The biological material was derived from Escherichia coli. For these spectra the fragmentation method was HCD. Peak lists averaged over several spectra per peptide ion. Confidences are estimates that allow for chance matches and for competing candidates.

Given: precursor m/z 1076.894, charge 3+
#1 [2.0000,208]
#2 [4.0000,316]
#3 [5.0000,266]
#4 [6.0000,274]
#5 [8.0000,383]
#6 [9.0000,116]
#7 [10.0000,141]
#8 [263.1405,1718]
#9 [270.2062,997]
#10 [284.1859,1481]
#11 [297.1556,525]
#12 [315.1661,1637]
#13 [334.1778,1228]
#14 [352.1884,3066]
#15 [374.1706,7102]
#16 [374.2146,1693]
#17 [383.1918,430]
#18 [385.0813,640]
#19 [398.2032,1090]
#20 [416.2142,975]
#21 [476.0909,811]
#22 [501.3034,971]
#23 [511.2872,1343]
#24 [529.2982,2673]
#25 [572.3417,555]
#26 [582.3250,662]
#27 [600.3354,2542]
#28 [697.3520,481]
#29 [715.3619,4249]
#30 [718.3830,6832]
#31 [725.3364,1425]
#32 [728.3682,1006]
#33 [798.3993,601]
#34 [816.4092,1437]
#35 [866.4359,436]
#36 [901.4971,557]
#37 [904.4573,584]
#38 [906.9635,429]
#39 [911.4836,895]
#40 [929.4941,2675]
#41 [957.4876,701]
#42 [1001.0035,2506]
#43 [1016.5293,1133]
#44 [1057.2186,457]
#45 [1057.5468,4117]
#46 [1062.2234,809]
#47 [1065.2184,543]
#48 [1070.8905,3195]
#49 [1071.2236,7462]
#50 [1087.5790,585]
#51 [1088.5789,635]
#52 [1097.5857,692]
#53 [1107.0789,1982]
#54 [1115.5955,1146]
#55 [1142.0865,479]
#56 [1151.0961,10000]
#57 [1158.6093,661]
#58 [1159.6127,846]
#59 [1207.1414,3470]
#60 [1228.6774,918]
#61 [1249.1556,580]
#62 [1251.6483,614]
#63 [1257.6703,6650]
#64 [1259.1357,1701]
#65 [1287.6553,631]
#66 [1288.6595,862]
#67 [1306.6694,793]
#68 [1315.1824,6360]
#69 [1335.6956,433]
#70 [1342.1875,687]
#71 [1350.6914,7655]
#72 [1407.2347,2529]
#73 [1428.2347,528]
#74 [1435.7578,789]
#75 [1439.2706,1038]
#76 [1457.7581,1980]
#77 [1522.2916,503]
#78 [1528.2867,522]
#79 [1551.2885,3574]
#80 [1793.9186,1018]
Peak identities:
374.2146 y4
728.3682 y7
1251.6483 y11
1435.7578 y13
718.3830 y13++
906.9635 y16++
957.4876 y17++
1001.0035 y18++
1057.5468 y19++
1107.0789 y20++
1207.1414 y22++
1257.6703 y23++
1315.1824 y24++
1350.6914 y25++
1407.2347 y26++
1457.7581 y27++
1522.2916 y28++
315.1661 b3
416.2142 b4
529.2982 b5
600.3354 b6
715.3619 b7
816.4092 b8
929.4941 b9
1016.5293 b10
1115.5955 b11
1228.6774 b12
1793.9186 b17
1428.2347 b26++
1142.0865 y21-NH3++
1249.1556 y23-NH3++
1306.6694 y24-NH3++
1342.1875 y25-NH3++
297.1556 b3-H2O
398.2032 b4-H2O
582.3250 b6-H2O
697.3520 b7-H2O
798.3993 b8-H2O
911.4836 b9-H2O
1097.5857 b11-H2O
501.3034 a5
572.3417 a6
901.4971 a9
1070.8905 prec-H2O+++
1071.2236 prec-NH3+++
263.1405 internal YV
Assignment: KGETLADTISVISTYVDAIVMRHPQEGAAR (0.98)
PTMs: none | Molecular formula: C139H230N40O46S | Theoretical neutral mass: 3227.6609 Da | Explained intensity: 68% | Backbone bonds with an ion: 17 of 29 | Taxon: Escherichia coli | Order not fixed by the main ion series: K1-G2, Y15-D17, A18-I19, V20-H23, P24-E26, G27-R30